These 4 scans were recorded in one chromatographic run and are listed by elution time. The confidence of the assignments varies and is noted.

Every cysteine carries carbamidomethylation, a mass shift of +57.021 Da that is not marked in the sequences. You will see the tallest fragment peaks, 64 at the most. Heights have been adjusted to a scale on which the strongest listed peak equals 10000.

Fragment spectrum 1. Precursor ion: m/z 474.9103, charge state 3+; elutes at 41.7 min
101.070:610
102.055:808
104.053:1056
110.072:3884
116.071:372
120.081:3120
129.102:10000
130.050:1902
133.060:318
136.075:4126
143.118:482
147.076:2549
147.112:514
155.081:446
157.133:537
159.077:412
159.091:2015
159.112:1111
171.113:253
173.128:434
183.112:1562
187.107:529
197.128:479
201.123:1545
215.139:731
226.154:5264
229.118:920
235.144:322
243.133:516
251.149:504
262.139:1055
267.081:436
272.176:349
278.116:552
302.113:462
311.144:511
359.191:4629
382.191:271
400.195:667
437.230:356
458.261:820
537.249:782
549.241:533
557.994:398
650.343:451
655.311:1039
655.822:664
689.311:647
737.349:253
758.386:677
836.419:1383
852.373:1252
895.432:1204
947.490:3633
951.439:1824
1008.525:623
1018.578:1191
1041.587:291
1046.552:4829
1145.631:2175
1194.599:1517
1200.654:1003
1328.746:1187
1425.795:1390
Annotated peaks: 262.139 is y(2), 359.191 is y(3), 458.261 is y(4), 758.386 is y(6), 895.432 is y(7), 1008.525 is y(8), 1194.599 is y(9), 655.311 is y(10)^2, 229.118 is b(2), 201.123 is a(2), 400.195 is internal-HYV, 437.230 is internal-WIH, 110.072 is imm. H, 136.075 is imm. Y, 159.091 is imm. W
Candidate peptides:
  LDWIHHYVPKD: 99%

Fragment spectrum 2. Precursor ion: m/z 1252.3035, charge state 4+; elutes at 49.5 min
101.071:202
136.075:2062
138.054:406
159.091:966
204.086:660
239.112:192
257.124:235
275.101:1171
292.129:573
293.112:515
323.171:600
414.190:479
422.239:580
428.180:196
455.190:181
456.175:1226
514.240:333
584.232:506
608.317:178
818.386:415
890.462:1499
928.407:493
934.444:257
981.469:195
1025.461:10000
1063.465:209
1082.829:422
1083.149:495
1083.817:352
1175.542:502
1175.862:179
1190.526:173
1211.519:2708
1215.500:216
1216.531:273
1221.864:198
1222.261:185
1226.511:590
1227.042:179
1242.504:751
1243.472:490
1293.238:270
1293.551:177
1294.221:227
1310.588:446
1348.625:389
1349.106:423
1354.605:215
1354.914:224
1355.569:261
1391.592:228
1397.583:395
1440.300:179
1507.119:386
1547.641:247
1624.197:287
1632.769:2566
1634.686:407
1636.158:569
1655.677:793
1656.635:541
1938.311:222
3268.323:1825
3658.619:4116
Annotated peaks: none made
Candidate peptides: not identified

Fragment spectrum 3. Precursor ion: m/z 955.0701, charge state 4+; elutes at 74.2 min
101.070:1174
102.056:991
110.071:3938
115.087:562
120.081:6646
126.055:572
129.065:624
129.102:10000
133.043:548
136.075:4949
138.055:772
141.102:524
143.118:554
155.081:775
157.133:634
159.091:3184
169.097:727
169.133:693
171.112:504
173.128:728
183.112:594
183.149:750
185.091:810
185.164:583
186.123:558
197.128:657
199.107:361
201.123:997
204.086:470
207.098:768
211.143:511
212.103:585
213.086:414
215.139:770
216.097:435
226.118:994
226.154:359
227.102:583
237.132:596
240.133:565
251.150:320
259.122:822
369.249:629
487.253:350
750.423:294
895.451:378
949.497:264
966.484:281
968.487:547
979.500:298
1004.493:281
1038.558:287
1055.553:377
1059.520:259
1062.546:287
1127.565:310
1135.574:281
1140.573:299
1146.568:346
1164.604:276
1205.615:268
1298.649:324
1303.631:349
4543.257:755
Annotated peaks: none made
Candidate peptides: unassigned

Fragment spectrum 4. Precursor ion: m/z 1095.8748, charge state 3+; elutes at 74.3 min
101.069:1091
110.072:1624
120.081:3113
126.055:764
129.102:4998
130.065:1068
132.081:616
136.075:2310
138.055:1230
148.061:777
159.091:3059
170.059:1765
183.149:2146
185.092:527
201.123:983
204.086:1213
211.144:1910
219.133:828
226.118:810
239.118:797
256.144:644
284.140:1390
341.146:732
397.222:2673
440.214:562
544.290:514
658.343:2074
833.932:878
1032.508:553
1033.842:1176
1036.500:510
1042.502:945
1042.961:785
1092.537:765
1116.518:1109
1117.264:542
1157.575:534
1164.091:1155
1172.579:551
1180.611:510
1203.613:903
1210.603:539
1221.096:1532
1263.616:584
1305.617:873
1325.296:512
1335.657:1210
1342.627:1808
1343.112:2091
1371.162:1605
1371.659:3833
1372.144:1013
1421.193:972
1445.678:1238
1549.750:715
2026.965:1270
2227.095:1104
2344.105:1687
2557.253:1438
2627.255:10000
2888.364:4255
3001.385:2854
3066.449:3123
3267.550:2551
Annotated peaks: none made
Candidate peptides: unknown

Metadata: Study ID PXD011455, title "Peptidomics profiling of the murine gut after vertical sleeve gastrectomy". Taxonomy: Mus musculus. The sample: extract: 80% acetonitrile supernatant, HLB solid phase extraction, reduced and alkylated peptides. Digestion protocol: none (no protease). The experiment used Q Exactive as its mass spectrometer.